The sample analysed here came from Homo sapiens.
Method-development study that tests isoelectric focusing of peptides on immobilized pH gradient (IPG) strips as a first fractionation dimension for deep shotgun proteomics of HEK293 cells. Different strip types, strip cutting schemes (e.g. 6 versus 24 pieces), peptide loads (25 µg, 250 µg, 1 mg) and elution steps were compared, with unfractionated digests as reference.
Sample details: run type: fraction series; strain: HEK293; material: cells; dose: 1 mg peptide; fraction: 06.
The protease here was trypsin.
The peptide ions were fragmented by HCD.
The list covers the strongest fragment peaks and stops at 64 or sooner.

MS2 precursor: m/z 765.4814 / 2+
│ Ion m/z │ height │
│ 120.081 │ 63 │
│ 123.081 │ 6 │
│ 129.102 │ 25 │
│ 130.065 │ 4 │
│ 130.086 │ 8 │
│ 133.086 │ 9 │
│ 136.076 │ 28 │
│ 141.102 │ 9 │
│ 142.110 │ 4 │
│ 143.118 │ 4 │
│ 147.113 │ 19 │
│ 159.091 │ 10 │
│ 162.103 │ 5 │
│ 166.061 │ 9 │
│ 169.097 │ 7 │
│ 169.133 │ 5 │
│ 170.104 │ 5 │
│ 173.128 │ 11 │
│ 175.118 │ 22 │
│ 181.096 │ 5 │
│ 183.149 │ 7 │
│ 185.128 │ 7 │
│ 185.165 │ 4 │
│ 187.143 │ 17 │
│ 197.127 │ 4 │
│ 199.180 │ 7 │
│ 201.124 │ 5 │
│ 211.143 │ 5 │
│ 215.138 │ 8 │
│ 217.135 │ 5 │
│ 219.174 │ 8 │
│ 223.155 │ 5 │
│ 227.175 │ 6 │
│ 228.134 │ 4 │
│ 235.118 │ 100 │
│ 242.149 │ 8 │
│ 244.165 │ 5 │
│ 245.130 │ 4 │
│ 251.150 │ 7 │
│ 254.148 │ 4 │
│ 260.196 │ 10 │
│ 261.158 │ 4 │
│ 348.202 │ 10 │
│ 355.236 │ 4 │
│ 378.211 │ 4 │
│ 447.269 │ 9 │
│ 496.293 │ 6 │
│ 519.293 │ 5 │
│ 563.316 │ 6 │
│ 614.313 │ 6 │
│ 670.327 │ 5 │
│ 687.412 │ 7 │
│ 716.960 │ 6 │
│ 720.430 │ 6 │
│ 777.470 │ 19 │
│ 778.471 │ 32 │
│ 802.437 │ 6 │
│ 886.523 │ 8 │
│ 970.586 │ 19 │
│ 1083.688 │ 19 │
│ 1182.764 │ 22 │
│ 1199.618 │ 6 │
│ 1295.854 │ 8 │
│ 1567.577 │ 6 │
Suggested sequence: PHLVLGLLWQIIK (99%)
PTMs: none
Mass error: -0.7 ppm
Backbone bonds with an ion: 7 of 12
Residues the ladder does not order: L5-L8, W9-I11
Fragment assignments:
mz,ion
147.113,y1
260.196,y2
687.412,y5
1083.688,y9
1182.764,y10
1295.854,y11
716.960,y12 2+
235.118,b2
348.202,b3
447.269,b4
129.102,y1-H2O
130.086,y1-NH3
159.091,W immonium